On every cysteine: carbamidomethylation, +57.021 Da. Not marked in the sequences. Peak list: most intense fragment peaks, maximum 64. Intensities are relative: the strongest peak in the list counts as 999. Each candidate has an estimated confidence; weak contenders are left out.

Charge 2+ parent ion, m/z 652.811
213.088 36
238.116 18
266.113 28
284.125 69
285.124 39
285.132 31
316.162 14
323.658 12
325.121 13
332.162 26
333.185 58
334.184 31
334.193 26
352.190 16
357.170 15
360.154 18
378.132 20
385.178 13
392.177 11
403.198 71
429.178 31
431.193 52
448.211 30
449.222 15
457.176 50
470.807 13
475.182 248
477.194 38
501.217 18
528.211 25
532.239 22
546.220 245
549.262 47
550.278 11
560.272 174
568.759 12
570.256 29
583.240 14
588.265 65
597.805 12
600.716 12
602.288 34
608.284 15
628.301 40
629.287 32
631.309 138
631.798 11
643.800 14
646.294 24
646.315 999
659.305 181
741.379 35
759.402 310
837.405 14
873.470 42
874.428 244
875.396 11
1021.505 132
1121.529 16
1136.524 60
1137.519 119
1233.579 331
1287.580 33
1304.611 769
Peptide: APDFDLPTDTGR
P(correct): 0.99
Not ruled out: -
Mods: none | Chemical formula: C56H85N15O21 | Theoretical neutral mass: 1303.6044 Da | Matched intensity: 82% | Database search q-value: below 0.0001 | Protein match: thioredoxin-dependent peroxiredoxin (CCNA_01947, A0A0H3CAR2) | Protein positions: 8-19 | Species: Caulobacter vibrioides
Ions assigned: 213.088: int(PD); 266.113: b3-H2O; 284.125: b3; 316.162: y3-NH3; 323.658: y6(2+); 333.185: y3; 360.154: int(PDF); 378.132: int(DFD); 403.198: a4; 431.193: b4; 448.211: y4; 475.182: int(PDFD); 528.211: b5-H2O; 532.239: y5-NH3; 546.220: b5; 549.262: y5; 568.759: y10(2+); 588.265: int(PDFDL); 608.284: y11-H2O(2+); 628.301: y6-H2O; 629.287: y6-NH3; 631.309: a6; 643.800: prec-H2O(2+); 646.315: y6; 659.305: b6; 741.379: y7-H2O; 759.402: y7; 874.428: y8; 1021.505: y9; 1136.524: y10; 1233.579: y11; 1304.611: prec

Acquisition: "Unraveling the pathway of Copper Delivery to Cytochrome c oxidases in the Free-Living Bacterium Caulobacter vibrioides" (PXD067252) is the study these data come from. Species of origin: Caulobacter vibrioides NA1000. Conditions of this sample: strain: NA1000; material: whole cells. Enzymatic digestion was performed using trypsin. Run on timsTOF Pro.